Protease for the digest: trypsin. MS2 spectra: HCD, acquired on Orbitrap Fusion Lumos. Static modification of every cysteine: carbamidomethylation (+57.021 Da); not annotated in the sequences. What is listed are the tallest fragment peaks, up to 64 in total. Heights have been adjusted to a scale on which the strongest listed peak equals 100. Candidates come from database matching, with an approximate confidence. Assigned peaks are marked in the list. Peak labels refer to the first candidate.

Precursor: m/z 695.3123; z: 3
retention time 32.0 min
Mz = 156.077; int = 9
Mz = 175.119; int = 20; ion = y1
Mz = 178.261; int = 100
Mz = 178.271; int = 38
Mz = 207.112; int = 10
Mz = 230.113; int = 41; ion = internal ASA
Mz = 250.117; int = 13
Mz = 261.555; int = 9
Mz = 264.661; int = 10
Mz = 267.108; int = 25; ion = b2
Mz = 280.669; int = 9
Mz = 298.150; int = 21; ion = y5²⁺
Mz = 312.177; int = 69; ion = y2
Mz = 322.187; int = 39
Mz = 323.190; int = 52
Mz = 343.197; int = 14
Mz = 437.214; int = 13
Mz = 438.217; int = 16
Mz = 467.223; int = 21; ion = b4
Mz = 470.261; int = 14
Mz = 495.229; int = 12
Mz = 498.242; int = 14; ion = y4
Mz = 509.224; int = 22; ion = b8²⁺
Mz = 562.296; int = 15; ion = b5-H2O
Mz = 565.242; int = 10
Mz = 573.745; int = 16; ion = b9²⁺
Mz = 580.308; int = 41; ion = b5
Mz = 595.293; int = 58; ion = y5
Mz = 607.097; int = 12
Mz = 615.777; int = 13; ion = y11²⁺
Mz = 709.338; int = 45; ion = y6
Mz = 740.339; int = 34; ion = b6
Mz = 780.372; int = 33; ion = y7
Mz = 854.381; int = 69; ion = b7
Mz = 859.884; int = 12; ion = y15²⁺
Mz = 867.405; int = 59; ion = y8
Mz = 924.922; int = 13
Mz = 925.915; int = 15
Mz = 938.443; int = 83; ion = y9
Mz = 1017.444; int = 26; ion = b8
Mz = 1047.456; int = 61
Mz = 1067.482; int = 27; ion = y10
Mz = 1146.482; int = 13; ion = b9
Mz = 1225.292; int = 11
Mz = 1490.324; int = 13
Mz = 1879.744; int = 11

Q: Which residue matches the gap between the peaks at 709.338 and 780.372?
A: Delta = 71.034; match: alanine (A) (residue mass 71.037).

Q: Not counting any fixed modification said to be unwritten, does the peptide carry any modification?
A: No.

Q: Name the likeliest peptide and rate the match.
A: HEVTICNYEASANPADHR
How sure: confident

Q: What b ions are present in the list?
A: b2, b4, b5, b6, b7, b8 and b9.

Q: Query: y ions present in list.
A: y1, y2, y4, y5, y6, y7, y8, y9, y10, y11 and y15.

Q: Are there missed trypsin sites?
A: Zero.